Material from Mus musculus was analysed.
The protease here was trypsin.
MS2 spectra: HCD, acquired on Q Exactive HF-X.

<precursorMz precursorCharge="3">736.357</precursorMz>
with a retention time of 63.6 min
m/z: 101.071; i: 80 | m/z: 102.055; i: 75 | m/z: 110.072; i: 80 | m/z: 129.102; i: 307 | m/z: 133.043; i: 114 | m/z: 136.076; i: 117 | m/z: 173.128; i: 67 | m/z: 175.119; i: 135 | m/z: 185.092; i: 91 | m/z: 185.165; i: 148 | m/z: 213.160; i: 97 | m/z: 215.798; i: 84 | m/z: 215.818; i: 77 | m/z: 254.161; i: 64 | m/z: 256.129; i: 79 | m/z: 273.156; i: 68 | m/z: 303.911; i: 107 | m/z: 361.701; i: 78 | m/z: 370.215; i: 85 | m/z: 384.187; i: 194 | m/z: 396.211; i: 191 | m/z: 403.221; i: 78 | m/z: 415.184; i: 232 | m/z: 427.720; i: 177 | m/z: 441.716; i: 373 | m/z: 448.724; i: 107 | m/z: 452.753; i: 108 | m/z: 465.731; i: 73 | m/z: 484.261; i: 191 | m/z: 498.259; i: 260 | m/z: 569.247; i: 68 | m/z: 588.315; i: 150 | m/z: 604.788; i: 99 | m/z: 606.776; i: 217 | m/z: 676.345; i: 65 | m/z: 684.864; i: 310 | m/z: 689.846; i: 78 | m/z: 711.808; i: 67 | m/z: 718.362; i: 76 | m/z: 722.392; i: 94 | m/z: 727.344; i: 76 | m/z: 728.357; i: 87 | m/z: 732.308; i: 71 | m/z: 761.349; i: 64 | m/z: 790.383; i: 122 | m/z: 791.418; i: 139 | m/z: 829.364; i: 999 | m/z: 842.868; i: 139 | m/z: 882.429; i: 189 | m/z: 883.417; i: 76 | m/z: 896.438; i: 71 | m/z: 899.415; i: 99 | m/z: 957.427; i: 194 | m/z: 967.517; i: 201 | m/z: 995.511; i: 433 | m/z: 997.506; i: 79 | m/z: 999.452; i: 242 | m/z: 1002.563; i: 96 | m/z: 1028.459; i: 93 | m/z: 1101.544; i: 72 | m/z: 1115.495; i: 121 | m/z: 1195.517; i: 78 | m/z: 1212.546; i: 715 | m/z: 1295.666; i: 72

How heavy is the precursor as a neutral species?
Computed: 2206.049 Da. Method: (m/z − 1.00728) × 3.

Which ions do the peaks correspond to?
175.119 is y1+, 569.247 is y4+, 732.308 is y5+, 829.364 is y6+, 415.184 is y6++, 957.427 is y7+, 1028.459 is y8+, 1115.495 is y9+, 1212.546 is y10+, 606.776 is y10++, 722.392 is b7+, 361.701 is b7++, 882.429 is b8+, 441.716 is b8++, 995.511 is b9+, 498.259 is b9++, 689.846 is b13++, 1195.517 is y10-NH3+, 967.517 is a9+, 185.092 is internal PS, 254.161 is internal PR, 256.129 is internal PSA, 384.187 is internal PSAQ, 101.071 is immonium Q, 133.043 is immonium C(cam), 136.076 is immonium Y

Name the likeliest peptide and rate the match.
VPRPGSQC[Carbamidomethyl]LPSAQPYC[Carbamidomethyl]FSR
Confidence: 0.99
Lower-ranked matches: none

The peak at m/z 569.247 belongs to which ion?
m/z 569.247 is labelled y4+, which refers to the last 4 residues (CFSR), charge 1+.

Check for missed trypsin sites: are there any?
None.

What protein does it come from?
Isoform 8 of Espin (Espn, Q9ET47-8), residues 68 to 86; number of other genes with the same peptide: 1.

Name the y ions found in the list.
y1, y4, y5, y6, y7, y8, y9 and y10.